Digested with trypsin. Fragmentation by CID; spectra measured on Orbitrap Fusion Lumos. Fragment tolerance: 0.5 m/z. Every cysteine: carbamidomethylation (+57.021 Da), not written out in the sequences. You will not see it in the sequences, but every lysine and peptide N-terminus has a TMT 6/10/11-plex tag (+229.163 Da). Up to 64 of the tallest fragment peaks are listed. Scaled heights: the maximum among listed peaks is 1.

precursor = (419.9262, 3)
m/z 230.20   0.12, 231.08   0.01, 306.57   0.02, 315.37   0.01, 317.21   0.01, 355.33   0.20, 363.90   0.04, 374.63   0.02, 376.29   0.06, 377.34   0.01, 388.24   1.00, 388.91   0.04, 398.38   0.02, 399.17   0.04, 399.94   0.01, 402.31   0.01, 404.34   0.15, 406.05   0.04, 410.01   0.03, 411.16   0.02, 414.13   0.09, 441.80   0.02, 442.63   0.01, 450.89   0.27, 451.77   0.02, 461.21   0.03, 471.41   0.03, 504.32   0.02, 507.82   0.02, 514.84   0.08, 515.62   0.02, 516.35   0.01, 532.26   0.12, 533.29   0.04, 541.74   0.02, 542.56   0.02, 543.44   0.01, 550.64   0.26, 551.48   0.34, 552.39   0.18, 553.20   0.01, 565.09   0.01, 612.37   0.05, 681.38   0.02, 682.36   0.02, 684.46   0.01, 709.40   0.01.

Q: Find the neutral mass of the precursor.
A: The neutral mass is 1256.757 Da, from (m/z − 1.00728) × 3.

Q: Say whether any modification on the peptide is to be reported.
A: No, there is none to report.

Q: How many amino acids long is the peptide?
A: A total of 8 residues.

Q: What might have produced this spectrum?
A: SGSAPPRK
Match confidence: secure, 99%

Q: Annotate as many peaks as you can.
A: 376.29 (y1+) | 377.34 (y1+ M+1) | 399.17 (y5++) | 414.13 (prec-H2O+++) | 441.80 (b7++) | 461.21 (b3+) | 471.41 (y7++) | 532.26 (y2+ or b4+) | 612.37 (y3-NH3+)

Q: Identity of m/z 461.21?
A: mz=461.21; ion=b3+; description=the first 3 residues (SGS), charge 1+